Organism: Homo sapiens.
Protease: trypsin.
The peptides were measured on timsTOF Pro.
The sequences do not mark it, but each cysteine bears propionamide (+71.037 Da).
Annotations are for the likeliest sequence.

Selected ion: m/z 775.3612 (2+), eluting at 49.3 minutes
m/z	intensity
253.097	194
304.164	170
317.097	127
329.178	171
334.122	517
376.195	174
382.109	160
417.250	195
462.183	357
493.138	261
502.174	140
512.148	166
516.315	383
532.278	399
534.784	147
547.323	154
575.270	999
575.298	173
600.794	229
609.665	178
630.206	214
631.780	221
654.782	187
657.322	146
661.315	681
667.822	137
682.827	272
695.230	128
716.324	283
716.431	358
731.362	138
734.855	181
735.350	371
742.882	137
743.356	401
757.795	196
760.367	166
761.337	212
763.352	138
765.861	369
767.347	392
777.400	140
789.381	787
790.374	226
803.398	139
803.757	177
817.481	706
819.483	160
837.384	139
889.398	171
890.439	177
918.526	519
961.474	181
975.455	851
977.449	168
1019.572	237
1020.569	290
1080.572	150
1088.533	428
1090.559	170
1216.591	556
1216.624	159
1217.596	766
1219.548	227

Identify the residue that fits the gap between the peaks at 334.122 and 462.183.
A gap of 128.061 fits glutamine (Q), residue mass 128.059.

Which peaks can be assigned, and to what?
532.28 = y5+, 661.32 = y6+ +E, 789.38 = y7+ +Q, 975.46 = y8+ +W, 1088.53 = y9+ +L, 1216.59 = y10+ +Q, 334.12 = b2+ +WM[Oxidation], 462.18 = b3+ +Q, 575.27 = b4+ +L, 761.34 = b5+ +W, 889.40 = b6+ +Q, 329.18 = y3-H2O+, 743.36 = precursor-CH4SO++, 1217.60 = y10+ isotope

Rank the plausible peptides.
WM[Oxidation]QLWQEQGEAK
Confidence: 0.99